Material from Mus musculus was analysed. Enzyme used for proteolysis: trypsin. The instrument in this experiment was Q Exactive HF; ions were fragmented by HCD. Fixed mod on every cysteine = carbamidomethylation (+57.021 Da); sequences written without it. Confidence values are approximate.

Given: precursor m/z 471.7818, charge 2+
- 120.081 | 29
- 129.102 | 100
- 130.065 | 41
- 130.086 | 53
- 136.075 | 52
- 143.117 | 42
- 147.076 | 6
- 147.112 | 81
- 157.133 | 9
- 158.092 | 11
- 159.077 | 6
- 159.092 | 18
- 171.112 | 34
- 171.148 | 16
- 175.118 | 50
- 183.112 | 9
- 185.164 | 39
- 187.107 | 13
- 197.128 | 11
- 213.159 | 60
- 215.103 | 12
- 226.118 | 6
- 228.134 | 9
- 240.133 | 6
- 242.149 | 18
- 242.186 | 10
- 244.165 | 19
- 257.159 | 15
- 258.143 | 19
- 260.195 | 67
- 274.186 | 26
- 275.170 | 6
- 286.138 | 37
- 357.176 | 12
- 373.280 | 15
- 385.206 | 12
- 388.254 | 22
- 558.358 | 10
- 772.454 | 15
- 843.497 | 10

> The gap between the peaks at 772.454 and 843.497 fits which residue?
The gap comes to 71.043. The residue that fits is alanine (A), residue mass 71.037.

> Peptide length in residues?
9 amino acid residues.

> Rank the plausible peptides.
VADVAVLQK
Probability: 99%

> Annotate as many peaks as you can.
129.102 -> y1-H2O | 130.086 -> y1-NH3 | 143.117 -> a2 | 147.112 -> y1 | 171.112 -> b2 | 244.165 -> y4²⁺ | 257.159 -> y2-H2O | 258.143 -> a3 | 275.170 -> y2 | 286.138 -> b3 | 357.176 -> int(ADVA) | 385.206 -> b4 | 388.254 -> y3 | 558.358 -> y5 | 772.454 -> y7 | 843.497 -> y8